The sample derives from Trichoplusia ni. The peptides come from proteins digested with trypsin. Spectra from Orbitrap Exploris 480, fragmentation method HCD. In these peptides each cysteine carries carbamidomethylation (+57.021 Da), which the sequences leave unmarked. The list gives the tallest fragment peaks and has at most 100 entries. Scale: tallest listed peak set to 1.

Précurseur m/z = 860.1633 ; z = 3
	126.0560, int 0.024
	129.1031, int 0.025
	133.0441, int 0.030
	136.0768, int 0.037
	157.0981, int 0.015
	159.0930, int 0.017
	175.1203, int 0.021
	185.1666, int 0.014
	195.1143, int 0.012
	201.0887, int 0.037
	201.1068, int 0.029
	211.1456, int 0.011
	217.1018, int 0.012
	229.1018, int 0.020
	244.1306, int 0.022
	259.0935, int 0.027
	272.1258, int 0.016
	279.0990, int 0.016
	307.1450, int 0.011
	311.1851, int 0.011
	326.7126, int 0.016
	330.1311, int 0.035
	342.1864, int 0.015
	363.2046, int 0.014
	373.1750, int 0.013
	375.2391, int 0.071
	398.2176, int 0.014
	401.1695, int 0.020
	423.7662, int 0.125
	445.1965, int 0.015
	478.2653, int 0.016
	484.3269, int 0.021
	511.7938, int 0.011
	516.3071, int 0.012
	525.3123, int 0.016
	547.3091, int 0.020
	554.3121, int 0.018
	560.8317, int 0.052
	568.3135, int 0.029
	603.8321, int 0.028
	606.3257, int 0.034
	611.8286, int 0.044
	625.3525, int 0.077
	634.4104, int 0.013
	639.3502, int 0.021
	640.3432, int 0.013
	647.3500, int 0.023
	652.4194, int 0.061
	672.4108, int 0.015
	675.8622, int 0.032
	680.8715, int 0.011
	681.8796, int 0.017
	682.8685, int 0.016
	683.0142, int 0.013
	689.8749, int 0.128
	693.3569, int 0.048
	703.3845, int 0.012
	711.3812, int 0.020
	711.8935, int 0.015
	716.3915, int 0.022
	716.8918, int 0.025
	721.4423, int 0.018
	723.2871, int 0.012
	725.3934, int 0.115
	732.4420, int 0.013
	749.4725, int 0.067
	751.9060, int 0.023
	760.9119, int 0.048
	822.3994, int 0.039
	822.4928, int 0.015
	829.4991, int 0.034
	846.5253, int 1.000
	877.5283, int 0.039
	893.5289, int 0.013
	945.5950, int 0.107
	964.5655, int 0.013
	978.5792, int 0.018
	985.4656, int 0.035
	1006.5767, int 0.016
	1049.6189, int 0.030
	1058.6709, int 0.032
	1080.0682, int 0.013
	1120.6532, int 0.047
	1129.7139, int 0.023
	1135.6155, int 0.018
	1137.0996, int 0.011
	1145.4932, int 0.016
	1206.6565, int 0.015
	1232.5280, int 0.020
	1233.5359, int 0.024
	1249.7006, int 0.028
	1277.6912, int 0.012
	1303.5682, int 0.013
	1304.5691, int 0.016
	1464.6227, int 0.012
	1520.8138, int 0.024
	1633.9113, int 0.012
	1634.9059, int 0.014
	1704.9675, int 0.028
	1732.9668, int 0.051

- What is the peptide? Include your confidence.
  GVSPGRPLLTAAEEAALVPPPAPLVR (99%)

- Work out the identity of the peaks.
  175.12 → y1
484.33 → y4
652.42 → y6
326.71 → y6²⁺
749.47 → y7
375.24 → y7²⁺
846.53 → y8
423.77 → y8²⁺
945.60 → y9
1058.67 → y10
1129.71 → y11
964.57 → y19²⁺
157.10 → b2
244.13 → b3
554.31 → b6
877.53 → b9
978.58 → b10
1049.62 → b11
525.31 → b11²⁺
1120.65 → b12
560.83 → b12²⁺
1249.70 → b13
625.35 → b13²⁺
689.87 → b14²⁺
725.39 → b15²⁺
1520.81 → b16
760.91 → b16²⁺
1633.91 → b17
1732.97 → b18
732.44 → y7-NH3
829.50 → y8-NH3
516.31 → b11-H2O²⁺
680.87 → b14-H2O²⁺
716.39 → b15-H2O²⁺
751.91 → b16-H2O²⁺
129.10 → a2
1704.97 → a18
195.11 → internal PP
201.09 → internal AE
211.15 → internal PL
259.09 → internal EE
272.13 → internal AAE
311.19 → internal PGR
330.13 → internal AEE
363.20 → internal PPPA
373.18 → internal TAAE
398.22 → internal SPGR
401.17 → internal AAEE
634.41 → internal PGRPLL
716.89 → b15-H2O²⁺ M+1
1634.91 → b17 M+1